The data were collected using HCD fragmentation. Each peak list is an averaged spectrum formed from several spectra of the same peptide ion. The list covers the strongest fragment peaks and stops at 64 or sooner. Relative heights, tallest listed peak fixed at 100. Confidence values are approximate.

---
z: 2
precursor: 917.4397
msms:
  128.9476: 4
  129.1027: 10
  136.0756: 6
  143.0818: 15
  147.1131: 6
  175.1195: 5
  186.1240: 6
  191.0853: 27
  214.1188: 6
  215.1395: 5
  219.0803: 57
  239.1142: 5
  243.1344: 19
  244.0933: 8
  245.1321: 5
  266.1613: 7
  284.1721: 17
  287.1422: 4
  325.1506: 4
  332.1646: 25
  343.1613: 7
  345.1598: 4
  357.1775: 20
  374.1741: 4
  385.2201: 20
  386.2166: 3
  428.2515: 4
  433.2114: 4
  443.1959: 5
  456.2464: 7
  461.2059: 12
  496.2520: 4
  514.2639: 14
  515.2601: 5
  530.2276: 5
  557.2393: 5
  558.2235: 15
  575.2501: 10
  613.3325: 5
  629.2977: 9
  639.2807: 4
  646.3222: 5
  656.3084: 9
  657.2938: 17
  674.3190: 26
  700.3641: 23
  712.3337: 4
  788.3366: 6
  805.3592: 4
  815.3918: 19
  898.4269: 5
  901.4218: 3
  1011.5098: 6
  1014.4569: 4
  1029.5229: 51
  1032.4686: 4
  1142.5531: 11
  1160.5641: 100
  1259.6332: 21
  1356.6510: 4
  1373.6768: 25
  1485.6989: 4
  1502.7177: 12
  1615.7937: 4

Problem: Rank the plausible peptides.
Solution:
#1 SMLENVMLTDSVETHK (confident)

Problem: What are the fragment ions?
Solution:
147.1131	y1
284.1721	y2
385.2201	y3
514.2639	y4
613.3325	y5
700.3641	y6
815.3918	y7
1029.5229	y9
515.2601	y9^2
1160.5641	y10
1259.6332	y11
1373.6768	y12
1502.7177	y13
1615.7937	y14
219.0803	b2
332.1646	b3
461.2059	b4
575.2501	b5
674.3190	b6
805.3592	b7
129.1027	y1-H2O
266.1613	y2-H2O
496.2520	y4-H2O
898.4269	y8-H2O
1011.5098	y9-H2O
1142.5531	y10-H2O
1356.6510	y12-NH3
1485.6989	y13-NH3
443.1959	b4-H2O
557.2393	b5-H2O
558.2235	b5-NH3
656.3084	b6-H2O
657.2938	b6-NH3
788.3366	b7-NH3
901.4218	b8-NH3
191.0853	a2
433.2114	a4
646.3222	a6
186.1240	internal-NV-CO
214.1188	internal-NV
215.1395	internal-LT
239.1142	internal-TH
243.1344	internal-LE
244.0933	internal-EN
245.1321	internal-ML
325.1506	internal-ENV-H2O
343.1613	internal-ENV
345.1598	internal-NVM
357.1775	internal-LEN
374.1741	internal-MLE
456.2464	internal-LENV
386.2166	y3 isotope

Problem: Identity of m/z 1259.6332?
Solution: m/z 1259.6332 represents y11, namely the last 11 residues (VMLTDSVETHK), charge 1+.

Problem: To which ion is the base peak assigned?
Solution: It is y10 at m/z 1160.5641: the last 10 residues (MLTDSVETHK), charge 1+.

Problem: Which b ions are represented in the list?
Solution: b2, b3, b4, b5, b6 and b7.

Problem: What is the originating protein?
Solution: Carboxy-S-adenosyl-L-methionine synthase (cmoA, P76290), residues 200 to 215.